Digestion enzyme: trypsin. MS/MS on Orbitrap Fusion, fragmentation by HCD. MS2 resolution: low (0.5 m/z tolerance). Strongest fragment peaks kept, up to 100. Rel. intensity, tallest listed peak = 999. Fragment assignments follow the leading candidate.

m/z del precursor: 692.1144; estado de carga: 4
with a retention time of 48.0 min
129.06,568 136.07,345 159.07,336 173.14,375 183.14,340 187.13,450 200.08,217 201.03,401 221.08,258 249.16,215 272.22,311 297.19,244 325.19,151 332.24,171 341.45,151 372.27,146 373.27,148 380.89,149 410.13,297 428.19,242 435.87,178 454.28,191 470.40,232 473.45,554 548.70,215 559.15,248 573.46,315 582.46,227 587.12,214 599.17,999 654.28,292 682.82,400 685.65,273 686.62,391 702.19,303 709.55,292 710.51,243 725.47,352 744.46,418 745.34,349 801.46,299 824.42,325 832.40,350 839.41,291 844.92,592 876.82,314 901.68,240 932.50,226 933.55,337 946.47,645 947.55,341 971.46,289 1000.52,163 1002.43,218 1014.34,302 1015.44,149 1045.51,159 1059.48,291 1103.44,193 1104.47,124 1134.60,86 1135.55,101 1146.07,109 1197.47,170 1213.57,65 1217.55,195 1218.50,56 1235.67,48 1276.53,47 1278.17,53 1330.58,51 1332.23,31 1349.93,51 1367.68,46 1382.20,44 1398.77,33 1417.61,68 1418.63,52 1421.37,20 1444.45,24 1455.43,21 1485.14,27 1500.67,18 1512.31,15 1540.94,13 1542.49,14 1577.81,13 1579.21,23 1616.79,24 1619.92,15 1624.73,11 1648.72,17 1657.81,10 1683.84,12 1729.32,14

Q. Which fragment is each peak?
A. y1-H2O at 129.06; b4++ at 221.08; b5++ at 249.16; y7++ at 372.27; y4-H2O at 410.13; y4 at 428.19; y14+++ or y9++ at 473.45; y14++ or b15-H2O++ at 709.55; y16++ at 801.46; b17++ at 832.40; y17++ at 844.92; y18++ at 901.68; b10-H2O at 946.47; b10-H2O isotope at 947.55; y10 at 1002.43; b11-H2O at 1059.48; y11 at 1103.44; y11 isotope at 1104.47; y23++ at 1135.55; y12 at 1217.55; y12 isotope at 1218.50; y13 at 1330.58; y14 at 1417.61; y14 isotope at 1418.63

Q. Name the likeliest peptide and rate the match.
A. {"TPIKGPPVSSLSLASLNTGDSESVHSGK": "confident"}

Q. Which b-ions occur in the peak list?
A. b4, b5 and b17.

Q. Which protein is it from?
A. Calmodulin-regulated spectrin-associated protein 2 (Camsap2, Q8C1B1), residues 1251 to 1278.

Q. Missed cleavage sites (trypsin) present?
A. n = 1; after K4.

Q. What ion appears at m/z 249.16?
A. Assignment for m/z 249.16: b5++, i.e. the first 5 residues (TPIKG), charge 2+.